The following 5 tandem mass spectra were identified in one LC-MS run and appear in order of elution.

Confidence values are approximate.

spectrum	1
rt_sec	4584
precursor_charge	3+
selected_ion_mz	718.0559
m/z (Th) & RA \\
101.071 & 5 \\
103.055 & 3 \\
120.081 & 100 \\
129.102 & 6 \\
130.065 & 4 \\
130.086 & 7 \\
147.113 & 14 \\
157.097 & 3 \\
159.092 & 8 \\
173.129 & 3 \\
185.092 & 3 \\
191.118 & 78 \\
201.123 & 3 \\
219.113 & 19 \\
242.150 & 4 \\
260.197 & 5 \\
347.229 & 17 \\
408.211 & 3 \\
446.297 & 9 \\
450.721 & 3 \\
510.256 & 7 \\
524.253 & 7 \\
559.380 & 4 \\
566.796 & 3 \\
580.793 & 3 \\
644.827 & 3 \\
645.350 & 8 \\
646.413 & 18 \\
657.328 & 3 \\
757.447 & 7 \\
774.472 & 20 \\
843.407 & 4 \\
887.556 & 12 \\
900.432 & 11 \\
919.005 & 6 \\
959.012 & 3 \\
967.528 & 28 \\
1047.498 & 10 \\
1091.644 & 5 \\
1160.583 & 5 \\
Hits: {"AFPSQRTSWGFLQSLVSIK": 0.99}
Monoisotopic mass: 2151.1477 Da
Explained peaks: 147.113 -> y1; 260.197 -> y2; 347.229 -> y3; 446.297 -> y4; 559.380 -> y5; 646.413 -> y6; 774.472 -> y7; 887.556 -> y8; 1091.644 -> y10; 919.005 -> y16²⁺; 967.528 -> y17²⁺; 645.350 -> y17³⁺; 219.113 -> b2; 129.102 -> y1-H2O; 130.086 -> y1-NH3; 757.447 -> y7-NH3; 959.012 -> y17-NH3²⁺; 191.118 -> a2; 157.097 -> internal-PS-CO; 173.129 -> internal-SL-CO; 185.092 -> internal-PS; 201.123 -> internal-SL; 242.150 -> internal-LQ; 657.328 -> internal-PSQRTS; 101.071 -> Imm-Q; 120.081 -> Imm-F; 159.092 -> Imm-W

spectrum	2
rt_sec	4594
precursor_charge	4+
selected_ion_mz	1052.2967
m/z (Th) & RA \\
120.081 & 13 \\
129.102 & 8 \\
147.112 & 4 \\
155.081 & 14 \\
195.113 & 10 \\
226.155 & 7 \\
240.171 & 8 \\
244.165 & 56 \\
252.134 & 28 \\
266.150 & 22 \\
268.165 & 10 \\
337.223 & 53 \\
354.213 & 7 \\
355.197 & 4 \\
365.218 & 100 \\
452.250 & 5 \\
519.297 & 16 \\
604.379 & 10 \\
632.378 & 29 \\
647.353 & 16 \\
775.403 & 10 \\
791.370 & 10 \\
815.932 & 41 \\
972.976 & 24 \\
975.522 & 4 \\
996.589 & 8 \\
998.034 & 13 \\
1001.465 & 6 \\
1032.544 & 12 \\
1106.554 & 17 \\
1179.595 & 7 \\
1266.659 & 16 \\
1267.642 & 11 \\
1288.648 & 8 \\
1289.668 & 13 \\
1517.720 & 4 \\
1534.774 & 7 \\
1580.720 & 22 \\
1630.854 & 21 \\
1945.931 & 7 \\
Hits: {"M(ox)EGLFRHNPYTAFPPAVPGLPPGLPPAVSFGSLQGAFQPK": 0.90}
Monoisotopic mass: 4205.1561 Da
Explained peaks: 147.112 -> y1; 244.165 -> y2; 519.297 -> y4; 647.353 -> y6; 775.403 -> y7; 975.522 -> y9; 1032.544 -> y10; 1179.595 -> y11; 1266.659 -> y12; 1630.854 -> y16; 815.932 -> y16²⁺; 998.034 -> y20²⁺; 1001.465 -> b8; 1580.720 -> b13; 972.976 -> b17²⁺; 1106.554 -> b20²⁺; 1288.648 -> b24²⁺; 129.102 -> y1-H2O; 226.155 -> y2-H2O; 354.213 -> y3-H2O; 355.197 -> y3-NH3; 155.081 -> internal-PG; 195.113 -> internal-PP; 252.134 -> internal-PPG; 266.150 -> internal-PPA; 268.165 -> internal-PAV; 365.218 -> internal-PPAV; 452.250 -> internal-PPAVS; 120.081 -> Imm-F

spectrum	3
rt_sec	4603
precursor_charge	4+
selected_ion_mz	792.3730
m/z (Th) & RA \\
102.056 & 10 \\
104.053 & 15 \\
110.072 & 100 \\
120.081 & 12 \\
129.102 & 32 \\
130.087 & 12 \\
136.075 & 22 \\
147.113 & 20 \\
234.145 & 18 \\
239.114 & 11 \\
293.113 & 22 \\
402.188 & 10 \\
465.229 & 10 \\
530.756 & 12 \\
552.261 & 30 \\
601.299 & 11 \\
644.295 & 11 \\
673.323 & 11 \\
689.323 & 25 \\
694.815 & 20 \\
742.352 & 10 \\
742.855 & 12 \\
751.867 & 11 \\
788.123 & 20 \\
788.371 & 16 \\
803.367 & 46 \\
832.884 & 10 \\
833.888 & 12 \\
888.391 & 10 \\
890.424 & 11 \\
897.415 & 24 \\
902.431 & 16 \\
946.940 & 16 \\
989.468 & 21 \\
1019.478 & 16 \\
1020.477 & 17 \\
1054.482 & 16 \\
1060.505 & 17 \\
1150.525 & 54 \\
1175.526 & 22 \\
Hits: {"VTREDMSSLMHTIYEVVDASVNHSSGSSK": 0.99}
Monoisotopic mass: 3165.4707 Da
Explained peaks: 147.113 -> y1; 234.145 -> y2; 465.229 -> y5; 552.261 -> y6; 689.323 -> y7; 803.367 -> y8; 402.188 -> y8²⁺; 902.431 -> y9; 989.468 -> y10; 1060.505 -> y11; 530.756 -> y11²⁺; 1175.526 -> y12; 751.867 -> y15²⁺; 601.299 -> b5; 1019.478 -> b9; 1150.525 -> b10; 644.295 -> b11²⁺; 694.815 -> b12²⁺; 832.884 -> b14²⁺; 897.415 -> b15²⁺; 946.940 -> b16²⁺; 129.102 -> y1-H2O; 130.087 -> y1-NH3; 888.391 -> b8-H2O; 742.352 -> b13-H2O²⁺; 742.855 -> b13-NH3²⁺; 788.123 -> precursor-NH3⁴⁺; 239.114 -> internal-HT; 293.113 -> internal-YE; 102.056 -> Imm-E; 104.053 -> Imm-M; 110.072 -> Imm-H; 136.075 -> Imm-Y; 788.371 -> precursor-NH3⁴⁺ isotope; 1020.477 -> b9 isotope

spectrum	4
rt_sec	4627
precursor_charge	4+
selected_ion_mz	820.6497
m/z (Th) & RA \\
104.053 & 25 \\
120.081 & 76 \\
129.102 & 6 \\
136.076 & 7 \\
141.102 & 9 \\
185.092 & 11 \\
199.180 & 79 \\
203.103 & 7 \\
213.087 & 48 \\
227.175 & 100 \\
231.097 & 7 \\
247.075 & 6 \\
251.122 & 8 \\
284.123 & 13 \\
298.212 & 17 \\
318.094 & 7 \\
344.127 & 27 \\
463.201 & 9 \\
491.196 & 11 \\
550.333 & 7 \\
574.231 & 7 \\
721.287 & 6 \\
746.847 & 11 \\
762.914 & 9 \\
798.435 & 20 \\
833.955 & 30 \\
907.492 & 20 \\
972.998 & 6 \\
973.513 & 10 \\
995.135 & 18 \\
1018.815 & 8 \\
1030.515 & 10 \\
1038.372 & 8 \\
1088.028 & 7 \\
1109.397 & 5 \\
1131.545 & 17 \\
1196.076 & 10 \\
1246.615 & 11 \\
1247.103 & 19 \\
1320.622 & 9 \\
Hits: {"LLAPDMFTESDDMFAAYFDSARLRAAGIGK": 0.90}
Monoisotopic mass: 3278.5740 Da
Explained peaks: 550.333 -> y11²⁺; 762.914 -> y14²⁺; 798.435 -> y15²⁺; 833.955 -> y16²⁺; 907.492 -> y17²⁺; 972.998 -> y18²⁺; 1030.515 -> y19²⁺; 1088.028 -> y20²⁺; 1131.545 -> y21²⁺; 1196.076 -> y22²⁺; 1246.615 -> y23²⁺; 227.175 -> b2; 298.212 -> b3; 129.102 -> y1-H2O; 199.180 -> a2; 185.092 -> internal-PD-CO; 203.103 -> internal-TE-CO; 213.087 -> internal-PD; 231.097 -> internal-TE; 247.075 -> internal-DM; 284.123 -> internal-APD; 318.094 -> internal-SDD; 344.127 -> internal-PDM; 491.196 -> internal-PDMF; 721.287 -> internal-PDMFTE; 104.053 -> Imm-M; 120.081 -> Imm-F; 136.076 -> Imm-Y

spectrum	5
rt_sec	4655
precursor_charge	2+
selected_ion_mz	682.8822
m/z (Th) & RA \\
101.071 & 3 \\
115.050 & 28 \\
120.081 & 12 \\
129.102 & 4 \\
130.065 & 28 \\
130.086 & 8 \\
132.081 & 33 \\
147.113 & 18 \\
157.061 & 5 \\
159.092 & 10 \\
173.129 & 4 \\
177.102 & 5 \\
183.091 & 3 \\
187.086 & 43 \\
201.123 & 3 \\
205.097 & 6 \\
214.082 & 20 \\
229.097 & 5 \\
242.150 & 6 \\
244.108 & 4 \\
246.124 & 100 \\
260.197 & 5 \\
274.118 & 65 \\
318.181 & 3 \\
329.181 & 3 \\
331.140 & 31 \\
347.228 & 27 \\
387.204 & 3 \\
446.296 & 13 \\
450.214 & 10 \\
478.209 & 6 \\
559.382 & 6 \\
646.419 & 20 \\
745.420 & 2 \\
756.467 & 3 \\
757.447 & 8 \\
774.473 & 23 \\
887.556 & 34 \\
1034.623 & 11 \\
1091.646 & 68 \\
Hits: {"SWGFLQSLVSIK": 0.99}
Monoisotopic mass: 1363.7500 Da
Explained peaks: 147.113 -> y1; 260.197 -> y2; 347.228 -> y3; 446.296 -> y4; 559.382 -> y5; 646.419 -> y6; 774.473 -> y7; 887.556 -> y8; 1034.623 -> y9; 1091.646 -> y10; 274.118 -> b2; 331.140 -> b3; 478.209 -> b4; 129.102 -> y1-H2O; 130.086 -> y1-NH3; 756.467 -> y7-H2O; 757.447 -> y7-NH3; 246.124 -> a2; 450.214 -> a4; 173.129 -> internal-SL-CO; 177.102 -> internal-GF-CO; 201.123 -> internal-SL; 205.097 -> internal-GF; 242.150 -> internal-LQ; 244.108 -> internal-WG; 318.181 -> internal-GFL; 329.181 -> internal-LQS; 101.071 -> Imm-Q; 120.081 -> Imm-F; 159.092 -> Imm-W

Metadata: The sample comes from Homo sapiens. Ni-NTA purification of 6His-SUMO2(T90K) conjugates from HEK293 cell lysates, Lys-C (optionally Glu-C) digestion, anti-diGly-lysine peptide immunoprecipitation, LC-MS/MS on Q Exactive. Sample details: material: cells; method: Q Exactive LC-MS/MS. Dissociation method: HCD.